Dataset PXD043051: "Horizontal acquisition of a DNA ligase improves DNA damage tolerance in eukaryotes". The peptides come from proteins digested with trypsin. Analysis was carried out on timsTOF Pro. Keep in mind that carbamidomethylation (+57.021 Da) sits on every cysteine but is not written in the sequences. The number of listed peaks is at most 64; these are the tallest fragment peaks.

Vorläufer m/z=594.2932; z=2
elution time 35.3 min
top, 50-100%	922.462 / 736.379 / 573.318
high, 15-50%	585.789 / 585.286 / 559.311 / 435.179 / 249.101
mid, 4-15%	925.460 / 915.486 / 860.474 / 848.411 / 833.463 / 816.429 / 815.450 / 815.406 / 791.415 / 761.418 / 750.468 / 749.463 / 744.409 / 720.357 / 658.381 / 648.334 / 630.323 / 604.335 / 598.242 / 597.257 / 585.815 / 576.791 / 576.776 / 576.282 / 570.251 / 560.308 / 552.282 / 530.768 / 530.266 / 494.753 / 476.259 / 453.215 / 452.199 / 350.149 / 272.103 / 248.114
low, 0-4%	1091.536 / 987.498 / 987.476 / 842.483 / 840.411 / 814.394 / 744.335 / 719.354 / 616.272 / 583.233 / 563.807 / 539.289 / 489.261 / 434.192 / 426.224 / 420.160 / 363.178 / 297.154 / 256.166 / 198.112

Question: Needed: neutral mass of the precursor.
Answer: The neutral mass is 1186.572 Da, from (m/z − 1.00728) × 2.

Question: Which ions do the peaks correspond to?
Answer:
y5	573.318
y7	922.462
y6	736.379
precursor-NH3 2+	585.789
b3-NH3	435.179
precursor-H2O 2+	585.286
b2-NH3	249.101
b2-H2O	248.114
b3	452.199
b4-H2O	597.257
y7-NH3 2+	453.215
y4	476.259
y8 2+	530.266
b4-NH3	598.242
int. WY	350.149
y6-NH3	719.354
b3-H2O	434.192
y3	363.178

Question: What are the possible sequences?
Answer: QHWYPLMGR, probability 99%